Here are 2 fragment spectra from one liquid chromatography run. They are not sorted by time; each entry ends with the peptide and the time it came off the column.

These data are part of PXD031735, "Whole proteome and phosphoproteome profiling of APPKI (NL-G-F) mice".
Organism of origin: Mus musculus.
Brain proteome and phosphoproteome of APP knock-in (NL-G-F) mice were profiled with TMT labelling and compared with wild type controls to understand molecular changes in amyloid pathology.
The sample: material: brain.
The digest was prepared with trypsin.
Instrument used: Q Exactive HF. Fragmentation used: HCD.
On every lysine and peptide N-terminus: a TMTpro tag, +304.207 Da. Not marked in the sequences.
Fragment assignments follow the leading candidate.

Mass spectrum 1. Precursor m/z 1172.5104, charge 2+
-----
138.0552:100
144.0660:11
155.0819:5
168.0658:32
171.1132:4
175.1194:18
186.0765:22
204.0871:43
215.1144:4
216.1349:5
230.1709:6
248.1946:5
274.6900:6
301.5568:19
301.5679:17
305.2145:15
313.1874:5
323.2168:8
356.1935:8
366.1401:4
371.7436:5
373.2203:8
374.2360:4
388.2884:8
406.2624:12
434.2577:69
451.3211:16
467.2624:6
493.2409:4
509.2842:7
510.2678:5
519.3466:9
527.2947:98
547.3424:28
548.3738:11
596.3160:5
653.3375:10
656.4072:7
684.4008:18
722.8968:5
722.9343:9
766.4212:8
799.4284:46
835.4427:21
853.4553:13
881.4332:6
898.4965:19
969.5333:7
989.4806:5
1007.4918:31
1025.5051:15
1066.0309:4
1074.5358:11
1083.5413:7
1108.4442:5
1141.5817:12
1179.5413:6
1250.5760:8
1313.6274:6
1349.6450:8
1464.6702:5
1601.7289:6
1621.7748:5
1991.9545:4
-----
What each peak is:
ion	m/z
y1 +R	175.1194
y3 +PT	373.2203
y5 +PG	527.2947
b1 +E	434.2577
b2 +I	547.3424
b3 +H	684.4008
b4 +D	799.4284
b5 +V	898.4965
b6 +A	969.5333
b8 +GD	1141.5817
b10 +GD	1313.6274
y3-NH3	356.1935
y5-H2O	509.2842
y5-NH3	510.2678
y6-H3PO4	596.3160
y7-H3PO4	653.3375
y8-H3PO4	766.4212
a1	406.2624
a2	519.3466
a3	656.4072
PG internal	155.0819
VA internal	171.1132
intact tag	305.2145
Potential peptides:
1. EIHDVAGDGDS[+79.9663]LGS[+79.9663]PGPTR: 0.99
Eluted at 50.8 min

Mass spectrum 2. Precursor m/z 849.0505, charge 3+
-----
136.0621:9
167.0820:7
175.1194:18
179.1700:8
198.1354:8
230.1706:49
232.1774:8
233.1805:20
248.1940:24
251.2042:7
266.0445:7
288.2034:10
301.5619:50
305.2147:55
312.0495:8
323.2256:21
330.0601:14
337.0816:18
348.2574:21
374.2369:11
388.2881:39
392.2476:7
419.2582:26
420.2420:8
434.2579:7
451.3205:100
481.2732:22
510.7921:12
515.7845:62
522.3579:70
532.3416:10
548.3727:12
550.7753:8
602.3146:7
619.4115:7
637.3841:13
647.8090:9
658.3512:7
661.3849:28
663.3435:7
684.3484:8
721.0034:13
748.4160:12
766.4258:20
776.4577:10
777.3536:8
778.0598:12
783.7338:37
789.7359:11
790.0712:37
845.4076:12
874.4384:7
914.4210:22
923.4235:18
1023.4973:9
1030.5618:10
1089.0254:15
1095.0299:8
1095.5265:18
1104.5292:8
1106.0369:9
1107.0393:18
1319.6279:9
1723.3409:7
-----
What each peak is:
ion	m/z
y1 +K	451.3205
y2 +A	522.3579
y3 +D	637.3841
y4 +E	766.4258
b1 +N	419.2582
b2 +L	532.3416
b3 +E	661.3849
b4 +S	748.4160
b6^2 +GR	481.2732
y9-H3PO4	1319.6279
b7-H3PO4	1030.5618
b7-H3PO4^2	515.7845
b9-H3PO4^2	647.8090
intact tag	305.2147
Potential peptides:
1. NLESGRS[+79.9663]PS[+79.9663]EEEEDAK: 0.95
Eluted at 40.1 min